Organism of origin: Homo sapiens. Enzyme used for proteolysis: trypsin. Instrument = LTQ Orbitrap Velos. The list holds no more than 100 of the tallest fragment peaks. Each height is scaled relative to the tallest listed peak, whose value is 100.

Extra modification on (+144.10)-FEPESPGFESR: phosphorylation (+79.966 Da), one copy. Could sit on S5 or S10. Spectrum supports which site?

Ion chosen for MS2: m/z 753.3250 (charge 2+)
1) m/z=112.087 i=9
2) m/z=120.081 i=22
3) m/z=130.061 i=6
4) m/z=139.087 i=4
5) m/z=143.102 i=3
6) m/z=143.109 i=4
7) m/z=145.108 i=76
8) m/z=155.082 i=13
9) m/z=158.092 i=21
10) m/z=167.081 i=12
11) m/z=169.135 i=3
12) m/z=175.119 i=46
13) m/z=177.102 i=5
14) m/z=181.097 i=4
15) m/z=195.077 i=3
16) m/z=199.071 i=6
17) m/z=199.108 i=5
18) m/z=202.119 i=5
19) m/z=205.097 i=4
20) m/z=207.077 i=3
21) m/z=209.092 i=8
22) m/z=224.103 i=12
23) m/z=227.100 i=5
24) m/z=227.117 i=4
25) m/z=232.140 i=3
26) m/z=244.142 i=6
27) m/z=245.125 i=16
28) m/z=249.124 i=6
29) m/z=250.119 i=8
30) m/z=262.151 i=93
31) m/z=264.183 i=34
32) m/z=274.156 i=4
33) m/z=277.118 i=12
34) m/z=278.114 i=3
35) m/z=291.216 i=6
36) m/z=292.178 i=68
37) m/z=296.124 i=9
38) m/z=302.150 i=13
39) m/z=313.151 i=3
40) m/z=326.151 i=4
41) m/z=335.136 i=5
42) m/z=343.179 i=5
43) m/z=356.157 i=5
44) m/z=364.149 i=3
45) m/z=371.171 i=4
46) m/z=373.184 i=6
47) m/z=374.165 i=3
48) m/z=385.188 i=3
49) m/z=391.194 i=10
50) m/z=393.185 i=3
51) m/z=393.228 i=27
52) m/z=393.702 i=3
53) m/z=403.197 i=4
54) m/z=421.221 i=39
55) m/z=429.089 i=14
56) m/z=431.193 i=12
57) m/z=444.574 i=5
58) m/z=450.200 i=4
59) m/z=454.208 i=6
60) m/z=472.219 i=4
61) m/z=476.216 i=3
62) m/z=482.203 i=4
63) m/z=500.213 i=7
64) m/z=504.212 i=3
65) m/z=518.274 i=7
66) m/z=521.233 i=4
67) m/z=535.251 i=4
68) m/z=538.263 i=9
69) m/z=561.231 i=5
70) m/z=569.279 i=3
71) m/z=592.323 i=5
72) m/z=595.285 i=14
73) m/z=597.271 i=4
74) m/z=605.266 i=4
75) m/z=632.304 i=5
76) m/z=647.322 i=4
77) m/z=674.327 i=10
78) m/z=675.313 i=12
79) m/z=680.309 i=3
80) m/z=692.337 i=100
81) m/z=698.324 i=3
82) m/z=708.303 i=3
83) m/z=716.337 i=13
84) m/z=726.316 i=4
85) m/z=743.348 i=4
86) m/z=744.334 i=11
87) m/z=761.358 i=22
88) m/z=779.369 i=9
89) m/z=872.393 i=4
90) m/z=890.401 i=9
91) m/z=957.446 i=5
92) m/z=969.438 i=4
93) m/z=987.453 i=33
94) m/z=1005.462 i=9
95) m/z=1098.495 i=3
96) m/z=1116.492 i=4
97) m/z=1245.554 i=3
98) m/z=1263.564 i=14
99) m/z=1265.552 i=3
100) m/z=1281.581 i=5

The ion evidence from y2 at 262.151, y5 at 595.285 and y6 at 692.337 matches a modified S5 and not a modification on S10. The peptide is (+144.10)-FEPES(+79.97)PGFESR; the site is S5.

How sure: 99%
Assigned peaks: 692.337 y6, 262.151 y2, 145.108 whole tag, 292.178 b1, 175.119 y1, 421.221 b2, 264.183 a1, 987.453 y9-H3PO4, 393.228 a2, 120.081 F immonium, 761.358 y7-H3PO4, 158.092 y1-NH3, 245.125 y2-NH3, 595.285 y5, 155.082 internal PG, 716.337 b5-H3PO4, 302.150 internal PGF, 675.313 y6-NH3, 431.193 internal PGFE, 277.118 internal FE, 391.194 y3, 674.327 y6-H2O, 538.263 y4, 890.401 y8-H3PO4, 112.087 R-NH3 immonium, 209.092 internal EP-H2O, 518.274 b3, 249.124 internal FE-CO, 373.184 y3-H2O, 244.142 y2-H2O, 227.100 internal EP, 177.102 internal GF-CO, 199.108 internal EP-CO, 1116.492 y10-H3PO4, 205.097 internal GF, 647.322 b4, 521.233 y4-NH3, 374.165 y3-NH3, 364.149 internal FES